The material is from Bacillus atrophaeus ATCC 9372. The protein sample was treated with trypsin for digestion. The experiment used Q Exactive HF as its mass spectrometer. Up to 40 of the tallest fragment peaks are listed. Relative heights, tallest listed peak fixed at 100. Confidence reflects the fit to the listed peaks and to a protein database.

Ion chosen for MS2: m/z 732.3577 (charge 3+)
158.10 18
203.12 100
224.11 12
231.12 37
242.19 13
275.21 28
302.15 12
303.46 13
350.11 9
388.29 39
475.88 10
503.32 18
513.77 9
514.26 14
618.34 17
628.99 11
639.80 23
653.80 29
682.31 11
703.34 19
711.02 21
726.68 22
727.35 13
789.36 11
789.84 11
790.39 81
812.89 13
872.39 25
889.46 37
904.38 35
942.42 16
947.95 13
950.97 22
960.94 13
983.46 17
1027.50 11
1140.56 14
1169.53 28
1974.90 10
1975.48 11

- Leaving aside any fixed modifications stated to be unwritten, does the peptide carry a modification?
  Yes, the peptide bears oxidation on M7.

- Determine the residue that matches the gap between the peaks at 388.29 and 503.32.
  The spacing comes out at 115.03. That corresponds to aspartate (D), residue mass 115.03.

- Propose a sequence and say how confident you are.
    MVADHQM(ox)LLNHVGDDDLKK	0.99

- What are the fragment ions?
  203.12 -> a2; 231.12 -> b2; 242.19 -> int. LK; 275.21 -> y2; 302.15 -> b3; 388.29 -> y3; 503.32 -> y4; 513.77 -> y9^2; 618.34 -> y5; 653.80 -> b11^2; 682.31 -> b6; 703.34 -> b12^2; 711.02 -> precursor-CH4SO^3; 726.68 -> precursor-NH3^3; 789.36 -> b14^2; 790.39 -> y7; 889.46 -> y8; 904.38 -> b16^2; 942.42 -> b8; 960.94 -> b17^2; 1140.56 -> y10; 1169.53 -> b10

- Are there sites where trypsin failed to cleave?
  It contains 1, located after K18.

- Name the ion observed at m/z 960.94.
  The signal at m/z 960.94 is annotated b17^2: the first 17 residues (MVADHQMLLNHVGDDDL), charge 2+.